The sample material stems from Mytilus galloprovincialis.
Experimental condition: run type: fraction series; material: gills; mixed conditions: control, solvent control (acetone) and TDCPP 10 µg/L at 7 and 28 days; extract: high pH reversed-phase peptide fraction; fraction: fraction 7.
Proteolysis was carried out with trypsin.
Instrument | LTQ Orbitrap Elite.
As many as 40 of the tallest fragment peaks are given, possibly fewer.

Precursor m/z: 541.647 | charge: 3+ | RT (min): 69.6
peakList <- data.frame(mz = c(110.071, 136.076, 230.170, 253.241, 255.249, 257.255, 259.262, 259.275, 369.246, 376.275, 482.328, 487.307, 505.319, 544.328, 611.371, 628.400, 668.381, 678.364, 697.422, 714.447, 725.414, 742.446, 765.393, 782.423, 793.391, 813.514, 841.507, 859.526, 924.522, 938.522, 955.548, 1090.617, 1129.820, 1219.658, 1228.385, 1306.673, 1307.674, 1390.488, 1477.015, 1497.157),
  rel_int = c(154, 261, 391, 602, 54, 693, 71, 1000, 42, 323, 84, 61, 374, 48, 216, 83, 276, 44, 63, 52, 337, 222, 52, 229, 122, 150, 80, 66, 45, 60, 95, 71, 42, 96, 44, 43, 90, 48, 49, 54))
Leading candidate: [+229.1629]-RLENVNYEK[+229.1629] (99%)
Modifications: a TMT 6/10/11-plex tag on the N-terminus and a TMT 6/10/11-plex tag on K9 | Calculated mass: 1621.9194 Da | Bonds covered: 6 of 8 | Protein match: glutamine--fructose-6-phosphate transaminase (isomerizing) (MGAL_10B057027, A0A8B6ETS8) | Position in protein: 80-88 | Protein's organism: Mytilus galloprovincialis
Ions assigned: 376.275: y1 | 505.319: y2 | 668.381: y3 | 782.423: y4 | 628.400: b3 | 742.446: b4 | 841.507: b5 | 955.548: b6 | 487.307: y2-H2O | 765.393: y4-NH3 | 1219.658: y8-H2O | 482.328: b2-NH3 | 611.371: b3-NH3 | 725.414: b4-NH3 | 938.522: b6-NH3 | 714.447: a4 | 813.514: a5 | 136.076: Imm-Y | 230.170: cleaved tag